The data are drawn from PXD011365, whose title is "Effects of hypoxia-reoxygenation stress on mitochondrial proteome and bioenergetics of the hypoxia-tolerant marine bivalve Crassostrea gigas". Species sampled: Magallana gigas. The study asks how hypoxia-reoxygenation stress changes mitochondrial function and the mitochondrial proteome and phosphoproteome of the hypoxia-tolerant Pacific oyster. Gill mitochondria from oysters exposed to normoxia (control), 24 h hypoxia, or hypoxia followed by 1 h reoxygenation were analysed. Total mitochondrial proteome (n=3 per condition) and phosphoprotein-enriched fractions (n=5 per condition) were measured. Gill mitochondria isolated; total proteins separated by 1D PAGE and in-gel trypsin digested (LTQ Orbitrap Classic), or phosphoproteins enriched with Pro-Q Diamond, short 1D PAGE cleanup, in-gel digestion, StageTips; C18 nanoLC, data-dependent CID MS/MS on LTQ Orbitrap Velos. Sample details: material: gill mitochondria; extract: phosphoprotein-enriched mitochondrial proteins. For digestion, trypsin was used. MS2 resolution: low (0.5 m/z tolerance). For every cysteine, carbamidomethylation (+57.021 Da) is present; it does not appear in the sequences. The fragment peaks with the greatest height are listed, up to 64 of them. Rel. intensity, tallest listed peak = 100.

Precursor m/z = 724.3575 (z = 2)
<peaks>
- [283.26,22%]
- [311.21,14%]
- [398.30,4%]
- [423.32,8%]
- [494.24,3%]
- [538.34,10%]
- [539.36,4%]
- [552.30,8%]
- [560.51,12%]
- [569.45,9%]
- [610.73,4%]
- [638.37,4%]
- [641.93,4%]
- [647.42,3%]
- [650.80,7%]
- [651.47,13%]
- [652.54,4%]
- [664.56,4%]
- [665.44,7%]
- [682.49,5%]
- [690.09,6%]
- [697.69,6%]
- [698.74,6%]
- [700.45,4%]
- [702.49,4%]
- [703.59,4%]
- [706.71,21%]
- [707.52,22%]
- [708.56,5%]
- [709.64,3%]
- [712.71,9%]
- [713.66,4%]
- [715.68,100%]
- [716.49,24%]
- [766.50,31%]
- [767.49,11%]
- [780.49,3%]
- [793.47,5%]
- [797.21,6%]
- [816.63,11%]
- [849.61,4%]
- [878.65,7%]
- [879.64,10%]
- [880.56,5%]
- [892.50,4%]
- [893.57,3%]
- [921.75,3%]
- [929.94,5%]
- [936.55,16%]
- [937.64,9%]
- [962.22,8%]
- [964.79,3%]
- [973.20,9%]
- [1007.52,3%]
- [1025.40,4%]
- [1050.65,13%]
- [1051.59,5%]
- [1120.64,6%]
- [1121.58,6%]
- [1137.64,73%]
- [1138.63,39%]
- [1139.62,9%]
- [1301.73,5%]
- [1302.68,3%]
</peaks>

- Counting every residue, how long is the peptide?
  A total of 12 residues.

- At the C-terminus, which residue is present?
  K, that is, lysine.

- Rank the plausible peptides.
  FYSNGIDLDYLK
Certainty: very strong
Alternative assignments: none found

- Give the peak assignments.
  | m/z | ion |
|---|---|
| 283.26 | a2 |
| 311.21 | b2 |
| 398.30 | b3 |
| 423.32 | y3 |
| 494.24 | b4-H2O |
| 538.34 | y4 |
| 539.36 | y4 13C |
| 552.30 | b5-NH3 |
| 560.51 | y10-H2O^2+ |
| 569.45 | b5 or y10^2+ |
| 651.47 | y5 |
| 652.54 | y5 13C |
| 665.44 | b6-NH3 |
| 682.49 | b6 |
| 715.68 | parent-H2O^2+ |
| 766.50 | y6 |
| 767.49 | y6 13C |
| 780.49 | b7-NH3 |
| 879.64 | y7 |
| 880.56 | y7 13C |
| 892.50 | b8-H2O |
| 936.55 | y8 |
| 937.64 | y8 13C |
| 1007.52 | b9-H2O |
| 1025.40 | b9 |
| 1050.65 | y9 |
| 1051.59 | y9 13C |
| 1120.64 | y10-NH3 |
| 1137.64 | y10 |
| 1138.63 | y10 13C |
| 1301.73 | b11 |
| 1302.68 | b11 13C |